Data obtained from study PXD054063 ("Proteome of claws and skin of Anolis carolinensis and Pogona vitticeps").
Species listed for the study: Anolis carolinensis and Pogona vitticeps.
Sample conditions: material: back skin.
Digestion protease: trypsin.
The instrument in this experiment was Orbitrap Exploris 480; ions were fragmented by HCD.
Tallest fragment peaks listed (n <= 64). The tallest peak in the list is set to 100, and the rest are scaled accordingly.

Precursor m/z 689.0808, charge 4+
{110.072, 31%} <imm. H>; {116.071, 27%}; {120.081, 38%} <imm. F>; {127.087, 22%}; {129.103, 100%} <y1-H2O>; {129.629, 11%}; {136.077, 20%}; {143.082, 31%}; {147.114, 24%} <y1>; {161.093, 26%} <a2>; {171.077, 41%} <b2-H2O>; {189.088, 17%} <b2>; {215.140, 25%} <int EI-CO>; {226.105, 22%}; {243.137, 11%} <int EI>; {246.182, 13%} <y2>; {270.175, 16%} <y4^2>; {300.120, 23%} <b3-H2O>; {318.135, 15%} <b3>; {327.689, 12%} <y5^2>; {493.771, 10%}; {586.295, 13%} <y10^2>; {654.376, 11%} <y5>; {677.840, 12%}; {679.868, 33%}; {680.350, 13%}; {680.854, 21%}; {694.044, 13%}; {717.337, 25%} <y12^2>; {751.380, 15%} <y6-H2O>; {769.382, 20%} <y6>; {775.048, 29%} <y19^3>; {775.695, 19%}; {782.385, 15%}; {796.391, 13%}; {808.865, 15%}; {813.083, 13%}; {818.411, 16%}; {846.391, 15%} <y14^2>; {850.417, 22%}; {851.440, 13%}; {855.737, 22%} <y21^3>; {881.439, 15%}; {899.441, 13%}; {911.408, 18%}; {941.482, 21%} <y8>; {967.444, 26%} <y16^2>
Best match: STEINFKLEEEFDETTADDRHVK, probability 99%
Mods: none
Precursor mass error: +4.1 ppm
Bond coverage: 13 of 22
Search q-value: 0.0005
Protein: Fatty acid-binding protein, heart (FABP3, A0A6J0VBM2)
Protein's organism: Pogona vitticeps
Order taken from the database: S1-T2, N5-K7, L8-E9, F12-D13, E14-T15, T16-A17, R20-H21